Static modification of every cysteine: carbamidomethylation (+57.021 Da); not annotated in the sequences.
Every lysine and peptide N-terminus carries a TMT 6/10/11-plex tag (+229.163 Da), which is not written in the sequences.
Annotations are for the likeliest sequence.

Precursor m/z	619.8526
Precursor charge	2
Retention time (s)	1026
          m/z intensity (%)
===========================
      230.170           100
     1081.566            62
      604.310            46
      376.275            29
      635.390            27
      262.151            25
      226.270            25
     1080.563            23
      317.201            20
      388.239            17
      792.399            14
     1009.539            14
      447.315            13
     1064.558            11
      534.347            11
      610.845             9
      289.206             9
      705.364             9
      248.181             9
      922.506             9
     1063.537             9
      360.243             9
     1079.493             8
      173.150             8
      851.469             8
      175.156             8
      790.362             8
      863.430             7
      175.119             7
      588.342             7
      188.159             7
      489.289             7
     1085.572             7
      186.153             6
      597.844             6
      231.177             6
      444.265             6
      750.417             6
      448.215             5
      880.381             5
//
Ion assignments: 376.275 -> y(1) +K | 447.315 -> y(2) +A | 534.347 -> y(3) +S | 635.390 -> y(4) +T | 750.417 -> y(5) +D | 851.469 -> y(6) +T | 922.506 -> y(7) +A | 317.201 -> b(1) +S | 388.239 -> b(2) +A | 489.289 -> b(3) +T | 604.310 -> b(4) +D | 705.364 -> b(5) +T | 792.399 -> b(6) +S | 863.430 -> b(7) +A | 289.206 -> a(1) | 360.243 -> a(2) | 610.845 -> precursor-18^2 | 230.170 -> intact tag
Putative IDs:
* SATDTSAK, probability 99%
Calculated monoisotopic mass: 1237.6920 Da
Precursor error: -1.1 ppm
Intensity explained: 56%
Bonds covered: 7 of 7
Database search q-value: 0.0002
Source protein: Nucleolus and neural progenitor protein (NEPRO, Q6NW34)
Species: Homo sapiens
Neutral mass: 1237.691 Da

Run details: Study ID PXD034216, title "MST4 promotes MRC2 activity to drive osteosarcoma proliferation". The sample comes from Homo sapiens. The protease here was trypsin. Note that the data were acquired on Orbitrap Fusion with HCD fragmentation.